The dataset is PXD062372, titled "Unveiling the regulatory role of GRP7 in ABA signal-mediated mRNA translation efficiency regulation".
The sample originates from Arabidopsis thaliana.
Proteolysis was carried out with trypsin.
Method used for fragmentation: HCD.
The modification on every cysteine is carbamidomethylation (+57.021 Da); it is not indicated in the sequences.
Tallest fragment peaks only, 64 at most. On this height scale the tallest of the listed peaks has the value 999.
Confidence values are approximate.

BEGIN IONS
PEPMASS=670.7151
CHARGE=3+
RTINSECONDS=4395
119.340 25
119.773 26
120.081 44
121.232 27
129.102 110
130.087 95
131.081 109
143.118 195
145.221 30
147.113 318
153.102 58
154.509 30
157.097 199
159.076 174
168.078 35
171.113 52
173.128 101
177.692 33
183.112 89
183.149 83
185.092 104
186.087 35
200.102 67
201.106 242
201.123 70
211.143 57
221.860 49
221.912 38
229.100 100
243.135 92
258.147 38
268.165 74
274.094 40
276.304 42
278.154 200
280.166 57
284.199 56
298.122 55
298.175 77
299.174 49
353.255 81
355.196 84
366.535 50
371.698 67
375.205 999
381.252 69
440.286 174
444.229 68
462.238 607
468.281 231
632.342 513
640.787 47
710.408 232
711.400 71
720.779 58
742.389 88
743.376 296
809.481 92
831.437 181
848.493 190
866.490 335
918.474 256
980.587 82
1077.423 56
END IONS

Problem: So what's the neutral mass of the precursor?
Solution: A neutral mass of 2009.123 Da follows from (m/z − 1.00728) × 3.

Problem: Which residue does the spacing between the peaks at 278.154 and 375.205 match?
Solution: Gap of 97.051 observed, consistent with residue mass 97.053 for proline (P).

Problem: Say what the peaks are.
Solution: {"147.11": "y1", "278.15": "y2", "375.21": "y3", "462.24": "y4", "632.34": "y6", "831.44": "y8", "918.47": "y9", "185.09": "b2", "298.18": "b3", "355.20": "b4", "468.28": "b5", "710.41": "b7", "809.48": "b8", "866.49": "b9", "129.10": "y1-H2O", "130.09": "y1-NH3", "444.23": "y4-H2O", "742.39": "y7-H2O", "743.38": "y7-NH3", "371.70": "y7-H2O++", "280.17": "b3-H2O", "848.49": "b9-H2O", "157.10": "a2", "440.29": "a5", "131.08": "int. SA-CO", "143.12": "int. IG-CO", "159.08": "int. SA", "171.11": "int. IG", "173.13": "int. LS-CO", "183.11": "int. LS-H2O", "183.15": "int. PI-CO", "186.09": "int. QG", "200.10": "int. AQ", "201.11": "int. PM-CO", "201.12": "int. LS", "211.14": "int. PI", "229.10": "int. PM", "243.14": "int. LE", "258.15": "int. GLS", "268.17": "int. PIG", "284.20": "int. IGI", "381.25": "int. PIGI"}

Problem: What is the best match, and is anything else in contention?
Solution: SPIGILEVGILSAQGLSPMK (firm)

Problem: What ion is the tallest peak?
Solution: That's y3 at m/z 375.205, in other words the last 3 residues (PMK), charge 1+.

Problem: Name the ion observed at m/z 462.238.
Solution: The peak at m/z 462.238 comes from y4, that is, the last 4 residues (SPMK), charge 1+.

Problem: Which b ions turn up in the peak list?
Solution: b2, b3, b4, b5, b7, b8 and b9.